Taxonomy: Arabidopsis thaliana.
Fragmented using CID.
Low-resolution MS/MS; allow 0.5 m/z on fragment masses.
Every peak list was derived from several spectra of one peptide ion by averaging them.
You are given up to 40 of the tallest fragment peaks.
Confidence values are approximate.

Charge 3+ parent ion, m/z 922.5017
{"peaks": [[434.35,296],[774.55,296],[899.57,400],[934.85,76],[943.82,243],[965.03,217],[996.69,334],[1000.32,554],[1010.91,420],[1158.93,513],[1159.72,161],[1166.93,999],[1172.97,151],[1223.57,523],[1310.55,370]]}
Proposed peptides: {"(+304.21)-ELNLYANVRPC(+57.02)YSLPGYK(+304.21)": 0.60, "something else": 0.40}
Fragment assignments:
* 996.69 = y14^2
* 1166.93 = y17^2
* 434.35 = b1
* 774.55 = b4
* 899.57 = b12^2
* 934.85 = b13-17^2